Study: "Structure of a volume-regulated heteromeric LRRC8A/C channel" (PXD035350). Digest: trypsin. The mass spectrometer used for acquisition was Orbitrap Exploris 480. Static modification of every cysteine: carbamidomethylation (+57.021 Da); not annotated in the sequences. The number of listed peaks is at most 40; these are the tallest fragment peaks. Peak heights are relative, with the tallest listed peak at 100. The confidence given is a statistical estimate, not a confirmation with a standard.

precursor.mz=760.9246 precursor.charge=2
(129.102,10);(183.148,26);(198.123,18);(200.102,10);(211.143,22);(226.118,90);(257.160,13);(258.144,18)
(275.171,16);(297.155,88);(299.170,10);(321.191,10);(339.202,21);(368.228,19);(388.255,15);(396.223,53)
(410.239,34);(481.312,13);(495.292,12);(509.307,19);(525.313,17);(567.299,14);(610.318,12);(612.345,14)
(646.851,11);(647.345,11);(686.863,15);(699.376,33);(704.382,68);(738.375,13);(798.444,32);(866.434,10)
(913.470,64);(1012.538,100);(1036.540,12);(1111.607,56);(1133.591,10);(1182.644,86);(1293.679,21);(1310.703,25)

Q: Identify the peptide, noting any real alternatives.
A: IPQAVVDVSSHLQK
Conf.: confident, 99%

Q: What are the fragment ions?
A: 1012.538 (y9), 226.118 (int. PQ), 297.155 (int. PQA), 1182.644 (y11), 704.382 (y13++), 913.470 (y8), 1111.607 (y10), 396.223 (int. PQAV), 410.239 (b4), 699.376 (y6), 798.444 (y7), 183.148 (a2), 1310.703 (y12), 211.143 (b2), 339.202 (b3), 1293.679 (y12-NH3), 509.307 (b5), 198.123 (int. PQ-CO), 258.144 (y2-NH3), 525.313 (y4), 275.171 (y2), 388.255 (y3), 612.345 (y5), 567.299 (b11++), 481.312 (a5), 257.160 (y2-H2O), 495.292 (int. PQAVV), 610.318 (int. PQAVVD), 647.345 (y12-NH3++), 646.851 (y12-H2O++), 129.102 (y1-H2O), 1133.591 (b11), 200.102 (int. QA), 299.170 (int. QAV), 321.191 (b3-H2O)